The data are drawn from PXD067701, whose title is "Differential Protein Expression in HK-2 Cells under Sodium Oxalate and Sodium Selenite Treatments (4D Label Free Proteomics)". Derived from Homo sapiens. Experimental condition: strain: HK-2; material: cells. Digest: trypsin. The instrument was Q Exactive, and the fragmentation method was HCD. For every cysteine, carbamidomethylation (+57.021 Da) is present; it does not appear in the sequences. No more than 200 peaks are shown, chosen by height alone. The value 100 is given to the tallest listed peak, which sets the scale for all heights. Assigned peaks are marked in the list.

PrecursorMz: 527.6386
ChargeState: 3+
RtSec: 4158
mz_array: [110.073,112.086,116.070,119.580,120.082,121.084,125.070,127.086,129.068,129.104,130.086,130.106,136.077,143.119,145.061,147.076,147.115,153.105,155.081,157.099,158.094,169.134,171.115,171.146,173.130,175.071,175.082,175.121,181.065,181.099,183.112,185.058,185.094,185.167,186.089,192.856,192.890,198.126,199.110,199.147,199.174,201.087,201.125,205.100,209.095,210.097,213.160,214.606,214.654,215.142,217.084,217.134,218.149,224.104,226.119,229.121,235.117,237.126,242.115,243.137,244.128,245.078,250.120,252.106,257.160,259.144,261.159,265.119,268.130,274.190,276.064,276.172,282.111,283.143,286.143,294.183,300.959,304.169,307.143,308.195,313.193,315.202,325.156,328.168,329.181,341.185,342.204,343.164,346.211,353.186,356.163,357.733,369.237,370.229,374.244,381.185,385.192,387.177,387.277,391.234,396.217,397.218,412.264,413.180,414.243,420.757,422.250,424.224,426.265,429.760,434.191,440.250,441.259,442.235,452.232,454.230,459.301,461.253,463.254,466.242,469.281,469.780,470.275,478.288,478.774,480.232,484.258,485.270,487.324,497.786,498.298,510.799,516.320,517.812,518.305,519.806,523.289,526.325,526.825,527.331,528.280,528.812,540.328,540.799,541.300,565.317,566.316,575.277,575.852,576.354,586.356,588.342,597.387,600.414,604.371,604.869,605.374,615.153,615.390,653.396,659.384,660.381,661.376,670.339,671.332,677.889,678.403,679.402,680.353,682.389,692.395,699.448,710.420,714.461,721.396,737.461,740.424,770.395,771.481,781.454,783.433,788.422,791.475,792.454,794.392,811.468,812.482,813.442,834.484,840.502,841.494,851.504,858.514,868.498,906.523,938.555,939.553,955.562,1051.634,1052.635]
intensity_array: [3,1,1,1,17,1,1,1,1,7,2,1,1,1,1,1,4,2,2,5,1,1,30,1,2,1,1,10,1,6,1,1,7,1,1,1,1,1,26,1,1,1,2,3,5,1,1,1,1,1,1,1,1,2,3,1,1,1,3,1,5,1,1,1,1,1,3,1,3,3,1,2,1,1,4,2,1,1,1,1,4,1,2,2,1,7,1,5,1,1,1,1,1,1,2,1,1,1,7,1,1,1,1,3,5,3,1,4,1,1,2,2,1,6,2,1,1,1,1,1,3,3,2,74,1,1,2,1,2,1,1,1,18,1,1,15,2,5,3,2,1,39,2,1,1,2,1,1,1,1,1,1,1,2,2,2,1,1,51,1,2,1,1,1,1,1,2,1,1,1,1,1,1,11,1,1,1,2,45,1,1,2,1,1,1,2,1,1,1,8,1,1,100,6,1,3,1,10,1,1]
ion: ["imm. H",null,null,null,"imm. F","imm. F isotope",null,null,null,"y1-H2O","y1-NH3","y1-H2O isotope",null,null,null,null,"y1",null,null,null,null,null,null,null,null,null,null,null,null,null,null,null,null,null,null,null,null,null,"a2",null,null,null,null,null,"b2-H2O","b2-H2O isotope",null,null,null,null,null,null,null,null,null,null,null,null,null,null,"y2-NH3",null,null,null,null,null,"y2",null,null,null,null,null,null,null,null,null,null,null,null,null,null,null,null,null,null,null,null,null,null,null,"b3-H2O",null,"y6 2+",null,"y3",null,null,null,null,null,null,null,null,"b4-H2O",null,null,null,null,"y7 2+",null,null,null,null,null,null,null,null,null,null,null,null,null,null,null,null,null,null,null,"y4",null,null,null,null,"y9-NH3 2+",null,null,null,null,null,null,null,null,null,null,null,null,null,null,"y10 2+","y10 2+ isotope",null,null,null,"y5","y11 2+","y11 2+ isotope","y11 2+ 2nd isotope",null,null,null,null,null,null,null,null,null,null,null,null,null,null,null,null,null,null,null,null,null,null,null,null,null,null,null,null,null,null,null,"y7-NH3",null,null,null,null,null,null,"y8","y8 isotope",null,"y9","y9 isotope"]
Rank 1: EPFGVISNHLILNK, probability 90%
Modified residues: none | Chemical formula: C73H117N19O20 | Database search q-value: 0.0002 | From protein: Matrin-3 (MATR3, P43243) | Protein positions: 420-433 | Taxon: Homo sapiens